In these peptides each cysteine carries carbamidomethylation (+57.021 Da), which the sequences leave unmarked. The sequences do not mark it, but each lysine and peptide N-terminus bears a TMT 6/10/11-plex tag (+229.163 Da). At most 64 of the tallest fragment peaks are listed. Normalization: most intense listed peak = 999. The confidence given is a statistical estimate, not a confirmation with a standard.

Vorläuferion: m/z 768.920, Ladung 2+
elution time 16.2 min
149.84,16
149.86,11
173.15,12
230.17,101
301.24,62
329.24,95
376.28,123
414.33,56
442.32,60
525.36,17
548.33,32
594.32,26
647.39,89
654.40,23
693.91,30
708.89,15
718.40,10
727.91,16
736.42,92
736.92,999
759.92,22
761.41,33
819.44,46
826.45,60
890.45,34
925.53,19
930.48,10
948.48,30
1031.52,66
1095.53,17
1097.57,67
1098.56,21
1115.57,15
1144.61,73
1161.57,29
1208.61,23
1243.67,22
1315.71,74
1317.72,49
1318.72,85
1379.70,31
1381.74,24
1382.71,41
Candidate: VIM[Oxidation]EGDVGDK - firm
Modified residues: oxidation on M3; Theoretical neutral mass: 1535.8271 Da; Explained intensity: 78%; Bonds covered: 7 of 9; Source protein: cGMP-dependent protein kinase (CHLRE_12g493250v5, A8JDQ7); Protein positions: 223-232; Species: Chlamydomonas reinhardtii; Observed mass: 1535.825 Da; Order not shown by the fragments: G5-D6, G8-D9
Fragment ions: 230.17 = whole tag; 301.24 = a1; 329.24 = b1; 376.28 = y1; 414.33 = a2; 442.32 = b2; 525.36 = b3-CH4SO; 548.33 = y3; 647.39 = y4; 654.40 = b4-CH4SO; 718.40 = b4; 736.92 = p-CH4SO²⁺; 759.92 = p-H2O²⁺; 819.44 = y6; 826.45 = b6-CH4SO; 890.45 = b6; 925.53 = b7-CH4SO; 930.48 = y7-H2O; 948.48 = y7; 1031.52 = y8-CH4SO; 1095.53 = y8; 1097.57 = b9-CH4SO; 1144.61 = y9-CH4SO; 1161.57 = b9; 1208.61 = y9

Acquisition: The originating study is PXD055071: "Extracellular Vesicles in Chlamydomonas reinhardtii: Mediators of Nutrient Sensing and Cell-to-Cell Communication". The sample is from Chlamydomonas reinhardtii. Recorded for this sample: material: extracellular vesicles from culture medium. Protein digestion was performed with trypsin. MS instrument: Orbitrap Fusion | fragmentation: HCD.